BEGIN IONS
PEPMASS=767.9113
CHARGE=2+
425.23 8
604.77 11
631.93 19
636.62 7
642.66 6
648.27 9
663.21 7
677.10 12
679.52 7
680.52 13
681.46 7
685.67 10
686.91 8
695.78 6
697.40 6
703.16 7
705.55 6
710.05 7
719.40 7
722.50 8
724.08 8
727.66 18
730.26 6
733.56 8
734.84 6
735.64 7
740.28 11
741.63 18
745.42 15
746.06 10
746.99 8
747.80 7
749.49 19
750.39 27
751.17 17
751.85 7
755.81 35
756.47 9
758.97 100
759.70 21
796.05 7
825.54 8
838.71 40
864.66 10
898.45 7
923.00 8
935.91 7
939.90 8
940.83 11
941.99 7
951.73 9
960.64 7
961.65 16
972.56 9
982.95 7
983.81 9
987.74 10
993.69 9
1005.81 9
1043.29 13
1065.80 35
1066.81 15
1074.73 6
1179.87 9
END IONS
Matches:
1. QDLINIAMTTLSSK (prob. 0.90)
PTMs: none | Chemical formula: C65H115N17O23S | Monoisotopic mass: 1533.8072 Da | Mass error: +0.5 ppm | Intensity explained: 33% | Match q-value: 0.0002 | Measured neutral mass: 1533.808 Da | Order taken from the database: Q1-I4, A7-M8, T9-K14
Annotated peaks: 636.62 (y6); 679.52 (b6-H2O); 680.52 (b6-NH3); 681.46 (b6-NH3 M+1); 697.40 (b6); 749.49 (y7-H2O); 758.97 (precursor-H2O++); 838.71 (y8); 951.73 (y9); 983.81 (b9-NH3); 1065.80 (y10); 1066.81 (y10 M+1)

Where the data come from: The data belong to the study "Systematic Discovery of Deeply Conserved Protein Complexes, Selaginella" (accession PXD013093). The sample was sourced from Selaginella moellendorffii. Sample conditions: run type: fraction series; material: green tissue; extract: native protein extract, size exclusion chromatography; fraction: SEC fraction 12. Protease used: trypsin. Acquired on Orbitrap Fusion Lumos. Fragments were measured at unit resolution, so match them within 0.5 m/z.